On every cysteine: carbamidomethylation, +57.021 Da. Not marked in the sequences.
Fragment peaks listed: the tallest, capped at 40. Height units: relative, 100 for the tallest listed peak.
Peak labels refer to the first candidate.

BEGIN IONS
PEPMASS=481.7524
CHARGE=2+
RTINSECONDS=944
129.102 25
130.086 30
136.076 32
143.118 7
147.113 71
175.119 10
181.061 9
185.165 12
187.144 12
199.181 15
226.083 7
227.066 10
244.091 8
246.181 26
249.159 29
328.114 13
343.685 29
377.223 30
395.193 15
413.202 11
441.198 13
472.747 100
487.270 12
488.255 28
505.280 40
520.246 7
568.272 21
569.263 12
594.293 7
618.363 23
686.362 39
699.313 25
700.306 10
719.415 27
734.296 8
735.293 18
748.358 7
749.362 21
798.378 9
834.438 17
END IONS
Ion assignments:
- y1, 147.11
- y2, 246.18
- y3, 377.22
- y4, 505.28
- y5, 618.36
- y6, 719.42
- y7, 834.44
- b2, 244.09
- y1-H2O, 129.10
- y1-NH3, 130.09
- y4-H2O, 487.27
- y4-NH3, 488.26
- b2-H2O, 226.08
- b2-NH3, 227.07
- b3-NH3, 328.11
- b4-NH3, 441.20
- b5-H2O, 568.27
- b6-H2O, 699.31
- b7-H2O, 798.38
- precursor-H2O^2+, 472.75
Best candidate: QDTLQMVK
Match confidence: 0.99
Alternative assignments: none
Calculated monoisotopic mass: 961.4903 Da | Error: -0.0 ppm | Matched intensity: 63% | Bonds covered: 7 of 7 | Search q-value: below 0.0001 | Precursor neutral mass: 961.490 Da | Order taken from the database: none

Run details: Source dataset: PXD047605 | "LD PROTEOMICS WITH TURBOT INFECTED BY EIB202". The material is from Scophthalmus maximus. Sample details: material: liver lipid droplets; time: 48 hours post-injection; treatment: PBS injection (control). The protease here was trypsin. Data were collected with HCD fragmentation on Q Exactive HF.